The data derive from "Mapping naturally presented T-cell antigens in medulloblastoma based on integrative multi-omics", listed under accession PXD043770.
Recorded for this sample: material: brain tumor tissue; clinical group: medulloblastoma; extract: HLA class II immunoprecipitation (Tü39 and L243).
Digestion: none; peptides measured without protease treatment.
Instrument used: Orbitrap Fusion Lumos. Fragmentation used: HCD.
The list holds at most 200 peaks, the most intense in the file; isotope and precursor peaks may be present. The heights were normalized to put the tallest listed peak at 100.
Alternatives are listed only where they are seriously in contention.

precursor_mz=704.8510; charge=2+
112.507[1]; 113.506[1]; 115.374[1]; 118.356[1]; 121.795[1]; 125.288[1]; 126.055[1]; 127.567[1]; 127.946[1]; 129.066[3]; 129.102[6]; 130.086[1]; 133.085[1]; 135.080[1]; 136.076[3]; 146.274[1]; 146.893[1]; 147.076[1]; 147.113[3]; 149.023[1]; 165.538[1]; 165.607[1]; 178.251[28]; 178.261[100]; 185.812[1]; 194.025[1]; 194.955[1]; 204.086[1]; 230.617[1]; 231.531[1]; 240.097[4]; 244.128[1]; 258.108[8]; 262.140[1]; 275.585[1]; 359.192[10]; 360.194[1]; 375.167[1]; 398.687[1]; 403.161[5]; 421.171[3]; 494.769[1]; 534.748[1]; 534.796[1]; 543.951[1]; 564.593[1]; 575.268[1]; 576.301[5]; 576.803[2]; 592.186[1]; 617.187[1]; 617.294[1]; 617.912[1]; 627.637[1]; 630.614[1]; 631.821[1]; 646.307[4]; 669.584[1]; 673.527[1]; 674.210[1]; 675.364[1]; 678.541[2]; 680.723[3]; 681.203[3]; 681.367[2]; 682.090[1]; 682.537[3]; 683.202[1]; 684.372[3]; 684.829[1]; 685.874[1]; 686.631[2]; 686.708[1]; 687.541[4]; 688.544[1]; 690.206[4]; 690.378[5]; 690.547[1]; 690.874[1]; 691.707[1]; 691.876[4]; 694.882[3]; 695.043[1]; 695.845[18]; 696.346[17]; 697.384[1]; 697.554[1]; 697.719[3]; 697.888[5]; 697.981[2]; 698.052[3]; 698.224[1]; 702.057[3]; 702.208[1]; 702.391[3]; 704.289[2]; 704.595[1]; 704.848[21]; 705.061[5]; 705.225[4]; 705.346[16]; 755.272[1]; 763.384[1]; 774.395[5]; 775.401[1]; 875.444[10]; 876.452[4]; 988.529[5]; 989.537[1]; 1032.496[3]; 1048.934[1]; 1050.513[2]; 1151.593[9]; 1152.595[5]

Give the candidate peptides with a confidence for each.
EQYLTKASEPDK
Match confidence: 0.99
Other possibilities: none found

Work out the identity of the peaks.
y1: 147.11
y2: 262.14
y3: 359.19
y5: 575.27
y6: 646.31
y7: 774.40
y8: 875.44
y9: 988.53
y9²⁺: 494.77
y10: 1151.59
y10²⁺: 576.30
b2: 258.11
b3: 421.17
b9: 1050.51
y1-H2O: 129.10
y1-NH3: 130.09
y2-H2O: 244.13
y11-NH3²⁺: 631.82
b2-H2O: 240.10
b3-H2O: 403.16
b5-H2O: 617.29
b9-H2O: 1032.50
prec-H2O²⁺: 695.85
prec²⁺: 704.85
imm(Y): 136.08
y3+i: 360.19
y10²⁺+i: 576.80
prec-H2O²⁺+i: 696.35
prec²⁺+i: 705.35
y7+i: 775.40
y8+i: 876.45
y9+i: 989.54
y10+i: 1152.60

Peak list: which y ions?
y1, y2, y3, y5, y6, y7, y8, y9 and y10.

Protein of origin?
Neuronal cell adhesion molecule (NRCAM, Q92823), residues 737 to 748.

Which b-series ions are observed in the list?
b2, b3 and b9.

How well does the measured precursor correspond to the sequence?
The error is -0.5 ppm, given a calculated m/z of 704.8514.